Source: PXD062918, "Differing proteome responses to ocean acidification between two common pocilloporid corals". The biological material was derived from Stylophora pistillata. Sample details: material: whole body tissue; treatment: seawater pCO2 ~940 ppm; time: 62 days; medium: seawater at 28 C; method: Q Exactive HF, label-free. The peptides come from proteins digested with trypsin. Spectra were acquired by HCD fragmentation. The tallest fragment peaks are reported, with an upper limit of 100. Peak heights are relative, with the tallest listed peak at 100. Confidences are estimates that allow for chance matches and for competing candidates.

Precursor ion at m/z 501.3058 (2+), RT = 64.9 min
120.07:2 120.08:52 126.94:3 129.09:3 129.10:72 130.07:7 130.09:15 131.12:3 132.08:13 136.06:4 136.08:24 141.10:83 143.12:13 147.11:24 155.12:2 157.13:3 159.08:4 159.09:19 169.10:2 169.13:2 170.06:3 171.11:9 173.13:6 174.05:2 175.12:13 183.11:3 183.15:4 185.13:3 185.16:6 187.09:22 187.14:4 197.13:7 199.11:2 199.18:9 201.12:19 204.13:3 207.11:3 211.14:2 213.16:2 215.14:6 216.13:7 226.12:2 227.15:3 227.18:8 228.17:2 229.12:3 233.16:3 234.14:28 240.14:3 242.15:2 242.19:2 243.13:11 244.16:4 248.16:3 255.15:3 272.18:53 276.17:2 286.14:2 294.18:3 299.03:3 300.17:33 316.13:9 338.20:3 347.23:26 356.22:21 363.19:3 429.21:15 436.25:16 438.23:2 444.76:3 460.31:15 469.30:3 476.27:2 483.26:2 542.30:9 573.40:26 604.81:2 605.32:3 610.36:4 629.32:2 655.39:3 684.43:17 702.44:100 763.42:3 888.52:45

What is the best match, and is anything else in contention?
LWELLLSK
ID confidence: 99%

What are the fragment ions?
702.44 y6 | 129.10 y1-H2O | 272.18 a2 | 888.52 y7 | 300.17 b2 | 234.14 y2 | 573.40 y5 | 347.23 y3 | 147.11 y1 | 356.22 int ELL | 159.09 imm(W) | 201.12 int LS | 684.43 y6-H2O | 436.25 y7-NH3 2+ | 460.31 y4 | 429.21 b3 | 130.09 y1-NH3 | 243.13 int EL | 542.30 b4 | 316.13 int WE | 199.18 int LL-CO | 227.18 int LL | 216.13 y2-H2O | 173.13 int LS-CO | 215.14 int EL-CO | 469.30 int ELLL | 655.39 b5 | 444.76 y7 2+ | 183.11 int LS-H2O
Likely co-fragmented peptide: DGIKLTLSSLIDTK/3 at m/z 501.96, with 248.16 y2 | 286.14 b3 | 363.19 y3 | 476.27 y4 | 763.42 y7